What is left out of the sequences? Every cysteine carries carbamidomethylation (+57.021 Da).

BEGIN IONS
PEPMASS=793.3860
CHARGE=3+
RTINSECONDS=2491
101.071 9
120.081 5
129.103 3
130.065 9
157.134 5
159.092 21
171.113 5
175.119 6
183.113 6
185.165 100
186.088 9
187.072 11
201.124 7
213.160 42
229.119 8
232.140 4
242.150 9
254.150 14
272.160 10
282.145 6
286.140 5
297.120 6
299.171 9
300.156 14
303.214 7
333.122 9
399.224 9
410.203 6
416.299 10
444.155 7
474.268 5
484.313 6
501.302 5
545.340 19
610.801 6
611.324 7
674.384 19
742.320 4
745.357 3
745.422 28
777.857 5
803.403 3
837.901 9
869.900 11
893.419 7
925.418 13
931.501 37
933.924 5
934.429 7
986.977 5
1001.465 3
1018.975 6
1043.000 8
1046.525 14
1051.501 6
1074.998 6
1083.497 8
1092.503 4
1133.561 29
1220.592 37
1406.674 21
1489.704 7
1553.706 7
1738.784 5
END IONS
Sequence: LVEGLQGQM(ox)WSSDWAEELRK
Estimated confidence: 0.99
Precursor error: -0.5 ppm | Protein match: 2-hydroxyacyl-CoA lyase 2 (Ilvbl, Q8BU33) | Residues: 405-424 | Order not fixed by the main ion series: L1-V2, G7-Q8, R19-K20
Annotated peaks: y2 303.214; y3 416.299; y4 545.340; y5 674.384; y6 745.422; y7 931.501; y8 1046.525; y9 1133.561; y10 1220.592; y10++ 610.801; y11 1406.674; y12 1553.706; y14 1738.784; y14++ 869.900; y15++ 933.924; y17++ 1018.975; y18++ 1083.497; b2 213.160; b4 399.224; y1-H2O 129.103; y12-CH4SO 1489.704; y14-CH4SO++ 837.901; y15-NH3++ 925.418; y17-CH4SO++ 986.977; y18-CH4SO++ 1051.501; y18-NH3++ 1074.998; a2 185.165; GL internal 171.113; QG internal 186.088; EG internal 187.072; VE-CO internal 201.124; VE internal 229.119; LQ internal 242.150; EGL-H2O internal 282.145; VEG internal 286.140; GLQ internal 299.171; EGL internal 300.156; GQM(ox) internal 333.122; Imm-Q 101.071; Imm-W 159.092; y15++ M+1 934.429

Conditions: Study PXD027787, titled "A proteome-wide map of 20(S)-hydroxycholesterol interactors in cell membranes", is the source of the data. The specimen is from Mus musculus. Conditions of this sample: strain: NIH3T3; material: cell lysate; extract: biotinylated 20(S)-hydroxycholesterol probe pulldown. Proteins were cut into peptides with trypsin. Precursor fragmentation: HCD.